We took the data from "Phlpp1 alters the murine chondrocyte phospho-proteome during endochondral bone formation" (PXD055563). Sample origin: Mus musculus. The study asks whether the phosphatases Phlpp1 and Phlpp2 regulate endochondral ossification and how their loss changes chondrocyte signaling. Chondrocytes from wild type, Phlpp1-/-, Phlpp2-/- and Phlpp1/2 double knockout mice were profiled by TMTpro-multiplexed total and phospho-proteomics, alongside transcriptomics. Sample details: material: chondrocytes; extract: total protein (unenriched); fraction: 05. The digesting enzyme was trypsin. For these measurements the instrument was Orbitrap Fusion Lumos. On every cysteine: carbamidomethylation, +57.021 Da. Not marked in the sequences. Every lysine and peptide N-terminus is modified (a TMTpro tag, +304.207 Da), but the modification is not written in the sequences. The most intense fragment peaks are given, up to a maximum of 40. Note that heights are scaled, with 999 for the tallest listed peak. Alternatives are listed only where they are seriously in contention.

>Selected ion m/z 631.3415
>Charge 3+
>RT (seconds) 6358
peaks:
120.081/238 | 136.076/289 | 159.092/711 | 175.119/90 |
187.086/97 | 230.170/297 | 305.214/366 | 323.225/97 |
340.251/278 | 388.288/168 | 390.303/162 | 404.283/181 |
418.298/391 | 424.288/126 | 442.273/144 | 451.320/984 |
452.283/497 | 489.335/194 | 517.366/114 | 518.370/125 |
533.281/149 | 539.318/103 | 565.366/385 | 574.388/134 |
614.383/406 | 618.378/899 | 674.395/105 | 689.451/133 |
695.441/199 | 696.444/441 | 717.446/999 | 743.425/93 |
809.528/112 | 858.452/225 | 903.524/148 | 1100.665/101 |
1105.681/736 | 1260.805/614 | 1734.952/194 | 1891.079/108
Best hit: LAEVWMDEYK
Estimated probability: 99%
Formula: C75[13C]14H136N14[15N]4O24S
Precursor mass error: -1.1 ppm
Matched intensity: 51%
Backbone bonds with an ion: 9 of 9
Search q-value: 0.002
Source protein: Polypeptide N-acetylgalactosaminyltransferase 3 (Galnt3, P70419)
Residues: 439-448
Species: Mus musculus
Precursor neutral mass: 1891.003 Da
Order taken from the database: none
Ion assignments: b4 at 717.45; y1 at 451.32; b3 at 618.38; imm(W) at 159.09; y2 at 614.38; b1 at 418.30; whole tag at 305.21; imm(Y) at 136.08; y4 at 858.45; b2 at 489.34; a1 at 390.30; b5 at 903.52; a4 at 689.45; y3 at 743.43